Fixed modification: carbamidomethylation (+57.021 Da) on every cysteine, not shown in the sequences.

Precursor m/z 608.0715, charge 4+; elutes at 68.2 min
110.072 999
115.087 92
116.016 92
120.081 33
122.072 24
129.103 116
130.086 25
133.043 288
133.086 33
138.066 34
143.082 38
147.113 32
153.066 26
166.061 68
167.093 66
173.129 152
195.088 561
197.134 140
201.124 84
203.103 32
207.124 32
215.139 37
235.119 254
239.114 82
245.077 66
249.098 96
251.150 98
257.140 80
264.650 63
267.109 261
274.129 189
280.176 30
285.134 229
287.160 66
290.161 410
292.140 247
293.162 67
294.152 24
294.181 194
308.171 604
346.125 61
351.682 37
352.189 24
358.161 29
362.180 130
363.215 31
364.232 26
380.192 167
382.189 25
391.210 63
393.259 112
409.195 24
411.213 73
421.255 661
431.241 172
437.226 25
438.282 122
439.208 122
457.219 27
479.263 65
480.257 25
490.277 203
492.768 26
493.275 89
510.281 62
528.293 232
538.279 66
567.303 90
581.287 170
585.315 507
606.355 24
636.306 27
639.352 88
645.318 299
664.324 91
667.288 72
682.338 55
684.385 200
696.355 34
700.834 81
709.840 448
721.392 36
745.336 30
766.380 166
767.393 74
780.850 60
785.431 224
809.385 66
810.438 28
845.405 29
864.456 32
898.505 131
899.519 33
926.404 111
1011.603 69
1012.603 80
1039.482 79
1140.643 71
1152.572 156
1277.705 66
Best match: HGIICTEDLIHEILTVGPHFK
Probability correct: 99%
Mods: only the fixed ones | Monoisotopic mass: 2428.2573 Da | Precursor error: -0.2 ppm | Backbone bonds with an ion: 18 of 20 | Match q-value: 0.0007 | Organism: Arabidopsis thaliana | Measured neutral mass: 2428.257 Da | Order not shown by the fragments: H1-G2, E7-D8
Explained peaks: 110.072: imm. H; 120.081: imm. F; 129.103: y1-18; 130.086: y1-17; 133.043: imm. C(cam); 147.113: y1; 167.093: a2; 173.129: TV-28 internal; 195.088: b2; 201.124: TV internal; 207.124: PH-28 internal; 215.139: LT internal; 235.119: PH internal; 239.114: HE-28 internal; 245.077: ED internal; 249.098: HE-18 internal; 251.150: IH internal; 257.140: HF-28 internal; 264.650: y4^2; 267.109: HE internal; 280.176: a3; 285.134: HF internal; 290.161: b3-18; 292.140: GPH internal; 293.162: y5^2; 294.181: y2; 308.171: b3; 346.125: TED internal; 358.161: EDL internal; 362.180: IHE-18 internal; 364.232: LIH internal; 380.192: IHE internal; 382.189: PHF internal; 391.210: VGPH internal; 393.259: a4; 421.255: b4; 431.241: y3; 439.208: GPHF internal; 479.263: DLIH internal; 493.275: LIHE internal; 510.281: y4-18; 528.293: y4; 581.287: b5; 585.315: y5; 636.306: b11-18^2; 639.352: y11^2; 645.318: b11^2; 664.324: b6-18; 682.338: b6; 684.385: y6; 700.834: b12-18^2; 709.840: b12^2; 766.380: b13^2; 785.431: y7; 898.505: y8; 926.404: b8; 1011.603: y9; 1012.603: y9 M+1; 1039.482: b9; 1140.643: y10; 1152.572: b10; 1277.705: y11

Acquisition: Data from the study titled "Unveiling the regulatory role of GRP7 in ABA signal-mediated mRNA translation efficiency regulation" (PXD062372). Source species: Arabidopsis thaliana. The study examines how abscisic acid signalling regulates mRNA translation efficiency in Arabidopsis through the RNA-binding proteins GRP7 and GRP8. In this proteomics part, FLAG-tagged ribosomal protein eL18 was immunoprecipitated from transgenic seedlings to identify ribosome-associated proteins, with wild-type Col-0 seedlings as the negative control. Recorded for this sample: material: seedlings, 3 days old; strain: Col-0; genotype: pACTIN2::FLAG-eL18y transgenic; extract: anti-FLAG immunoprecipitate; method: in-gel digest, nanoLC-MS/MS Q Exactive. The proteins underwent trypsin digestion. These are HCD spectra.